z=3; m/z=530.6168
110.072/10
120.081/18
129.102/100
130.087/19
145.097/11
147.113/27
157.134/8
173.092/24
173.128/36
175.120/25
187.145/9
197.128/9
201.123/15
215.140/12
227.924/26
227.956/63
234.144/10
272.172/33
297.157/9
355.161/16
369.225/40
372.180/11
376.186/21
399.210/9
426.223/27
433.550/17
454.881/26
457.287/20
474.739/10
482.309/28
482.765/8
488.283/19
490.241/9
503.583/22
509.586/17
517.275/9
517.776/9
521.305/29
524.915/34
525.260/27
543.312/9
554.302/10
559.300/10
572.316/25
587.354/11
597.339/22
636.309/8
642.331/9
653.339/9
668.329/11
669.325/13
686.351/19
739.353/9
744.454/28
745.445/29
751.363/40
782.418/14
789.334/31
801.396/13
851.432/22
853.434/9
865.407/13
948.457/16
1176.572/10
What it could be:
1. LTAKEVFDNDGKPR [confident]
PTMs: none
Theoretical neutral mass: 1588.8209 Da
Matched intensity: 20%
Bonds covered: 10 of 13
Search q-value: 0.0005
Order not fixed by the main ion series: L1-T2, A3-K4, G11-K12
What each peak is:
110.072/10 <n/a>
120.081/18 <immonium F>
129.102/100 <n/a>
130.087/19 <n/a>
145.097/11 <n/a>
147.113/27 <n/a>
157.134/8 <n/a>
173.092/24 <n/a>
173.128/36 <n/a>
175.120/25 <y1>
187.145/9 <a2>
197.128/9 <b2-H2O>
201.123/15 <n/a>
215.140/12 <b2>
227.924/26 <n/a>
227.956/63 <n/a>
234.144/10 <n/a>
272.172/33 <y2>
297.157/9 <n/a>
355.161/16 <n/a>
369.225/40 <n/a>
372.180/11 <n/a>
376.186/21 <n/a>
399.210/9 <n/a>
426.223/27 <n/a>
433.550/17 <n/a>
454.881/26 <n/a>
457.287/20 <y4>
474.739/10 <y8(2+)>
482.309/28 <n/a>
482.765/8 <n/a>
488.283/19 <n/a>
490.241/9 <n/a>
503.583/22 <n/a>
509.586/17 <n/a>
517.275/9 <n/a>
517.776/9 <n/a>
521.305/29 <n/a>
524.915/34 <n/a>
525.260/27 <n/a>
543.312/9 <b5>
554.302/10 <y5-H2O>
559.300/10 <n/a>
572.316/25 <y5>
587.354/11 <n/a>
597.339/22 <n/a>
636.309/8 <n/a>
642.331/9 <n/a>
653.339/9 <n/a>
668.329/11 <n/a>
669.325/13 <y6-NH3>
686.351/19 <y6>
739.353/9 <n/a>
744.454/28 <n/a>
745.445/29 <n/a>
751.363/40 <n/a>
782.418/14 <n/a>
789.334/31 <n/a>
801.396/13 <y7>
851.432/22 <n/a>
853.434/9 <n/a>
865.407/13 <n/a>
948.457/16 <y8>
1176.572/10 <y10>

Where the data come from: The study's record names Mus musculus and Heterocephalus glaber. The study asks how naked mole-rat hearts handle glycogen under anoxia and whether amylase protein is present in naked mole-rat and mouse organs. Heart, liver and brain homogenates from both species were separated by SDS-PAGE, and bands in the expected amylase size ranges were excised and analysed by proteomics to verify amylase. The sample: extract: in-gel tryptic digest. Digestion was done with trypsin. The mass spectrometer used was Orbitrap Exploris 480, with HCD as the fragmentation method.